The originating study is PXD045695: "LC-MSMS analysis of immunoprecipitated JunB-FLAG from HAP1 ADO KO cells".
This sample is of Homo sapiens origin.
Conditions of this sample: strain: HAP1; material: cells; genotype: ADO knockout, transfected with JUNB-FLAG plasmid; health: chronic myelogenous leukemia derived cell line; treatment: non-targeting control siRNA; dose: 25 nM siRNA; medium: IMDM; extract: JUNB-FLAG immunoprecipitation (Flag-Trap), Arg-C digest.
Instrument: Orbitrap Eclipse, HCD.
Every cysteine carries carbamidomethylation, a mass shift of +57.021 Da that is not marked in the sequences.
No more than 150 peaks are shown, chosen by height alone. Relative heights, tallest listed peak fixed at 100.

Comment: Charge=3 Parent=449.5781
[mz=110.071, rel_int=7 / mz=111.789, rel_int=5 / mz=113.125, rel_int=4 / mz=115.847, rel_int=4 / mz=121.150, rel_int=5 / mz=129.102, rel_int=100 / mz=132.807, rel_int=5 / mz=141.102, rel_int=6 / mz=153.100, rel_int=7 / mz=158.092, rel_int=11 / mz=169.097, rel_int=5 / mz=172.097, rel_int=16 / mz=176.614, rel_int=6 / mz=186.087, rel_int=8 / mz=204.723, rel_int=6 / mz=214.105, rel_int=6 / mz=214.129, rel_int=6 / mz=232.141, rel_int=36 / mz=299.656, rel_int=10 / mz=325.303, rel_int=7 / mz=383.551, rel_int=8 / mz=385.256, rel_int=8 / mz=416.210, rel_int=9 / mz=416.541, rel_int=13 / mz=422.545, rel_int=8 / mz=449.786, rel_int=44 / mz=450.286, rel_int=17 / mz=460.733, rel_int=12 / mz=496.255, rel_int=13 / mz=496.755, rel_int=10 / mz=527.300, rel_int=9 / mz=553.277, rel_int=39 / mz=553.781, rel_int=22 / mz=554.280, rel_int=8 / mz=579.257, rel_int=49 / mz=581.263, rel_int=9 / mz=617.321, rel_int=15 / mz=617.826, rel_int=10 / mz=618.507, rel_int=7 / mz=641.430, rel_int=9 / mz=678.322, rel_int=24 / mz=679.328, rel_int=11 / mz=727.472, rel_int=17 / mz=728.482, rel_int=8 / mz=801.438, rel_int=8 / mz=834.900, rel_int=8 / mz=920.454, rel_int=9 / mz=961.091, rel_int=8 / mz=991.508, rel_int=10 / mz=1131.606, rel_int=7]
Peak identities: y2 = 232.141, y5 = 579.257, y6 = 678.322, y9 = 920.454, y9(2+) = 460.733, y10 = 991.508, y10(2+) = 496.255, y11(2+) = 553.277, y12(2+) = 617.321, y1-NH3 = 158.092, y2-H2O = 214.129, internal AGG = 186.087, y10(2+) isotope = 496.755, y11(2+) isotope = 553.781, y11(2+) 2nd isotope = 554.280, y12(2+) isotope = 617.826, y6 isotope = 679.328
Suggested sequence: IKNAGGKVTMDGR (99%)
Modified residues: none
Formula: C55H99N19O18S
Precursor error: -0.9 ppm
Backbone bonds with an ion: 7 of 12
Source protein: Protein phosphatase 1G (PPM1G, O15355)
Position in protein: 377-389
Observed mass: 1345.712 Da
Stretches of unproven order: G5-K7, T9-D11, G12-R13